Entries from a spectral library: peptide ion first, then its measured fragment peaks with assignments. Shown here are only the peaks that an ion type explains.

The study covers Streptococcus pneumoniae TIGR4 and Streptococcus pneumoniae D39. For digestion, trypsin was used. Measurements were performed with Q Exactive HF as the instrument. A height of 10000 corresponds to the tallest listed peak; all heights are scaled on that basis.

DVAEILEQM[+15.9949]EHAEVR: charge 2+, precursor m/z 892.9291
- 175.1196;3889 [y1]
- 187.1078;8647 [a2]
- 201.0878;6699 [internal AE]
- 215.1031;10000 [b2]
- 274.1879;4380 [y2]
- 286.1411;4731 [b3]
- 415.1812;9771 [b4]
- 474.2577;2412 [y4]
- 528.2680;3438 [b5]
- 611.3183;4746 [y5]
- 740.3579;3357 [y6]
- 951.4632;5020 [y8-CH4SO]
- 1015.4577;4780 [y8]
- 1080.5044;6157 [y9-CH4SO]
- 1144.5128;5054 [y9]
- 1193.5977;7935 [y10-CH4SO]
Match confidence: very strong

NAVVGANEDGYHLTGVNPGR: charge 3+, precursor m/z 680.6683
- 158.0912;6655 [a2]
- 175.1155;2377 [y1]
- 186.0867;8350 [b2]
- 268.1296;2869 [b3-NH3]
- 285.1556;9214 [b3]
- 312.1638;3196 [y3-NH3]
- 329.1906;6055 [y3]
- 443.2384;2812 [y4]
- 599.3190;4609 [y6]
- 700.3857;10000 [y7]
- 813.4581;8350 [y8]
- 828.8793;4199 [y16++]
- 950.5058;6328 [y9]
- 1170.6075;3496 [y11]
Match confidence: very strong

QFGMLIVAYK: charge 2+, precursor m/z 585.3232
- 86.0973;3283 [imm L/I]
- 104.0529;2613 [imm M]
- 120.0807;3438 [imm F]
- 129.1028;2664 [y1-H2O]
- 130.0863;3090 [y1-NH3]
- 136.0760;6404 [imm Y]
- 147.1118;5714 [y1]
- 248.1363;4665 [a2]
- 259.1096;4259 [b2-NH3]
- 310.1769;10000 [y2]
- 326.2415;2720 [internal LIV]
- 381.2166;7730 [y3]
- 447.1685;6130 [b4-NH3]
- 480.2815;6389 [y4]
- 559.2679;4749 [b5-H2O]
- 576.3138;3040 [parent-H2O++]
- 593.3682;3131 [y5]
- 672.3485;4901 [b6-H2O]
- 706.4449;5556 [y6]
Match confidence: very strong

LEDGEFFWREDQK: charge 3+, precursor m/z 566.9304
- 120.0810;6738 [imm F]
- 129.1025;4458 [y1-H2O]
- 130.0866;2878 [y1-NH3]
- 147.1124;2703 [y1]
- 173.0569;1779 [internal DG]
- 187.0720;2964 [internal GE]
- 215.1380;10000 [a2]
- 243.1365;2241 [b2]
- 257.1604;3970 [y2-H2O]
- 258.1465;5171 [y2-NH3]
- 275.1686;2236 [y2]
- 302.1000;4736 [internal EDG]
- 861.4199;3760 [y6]
- 1008.5071;3025 [y7]
- 1155.5619;2433 [y8]
Match confidence: very strong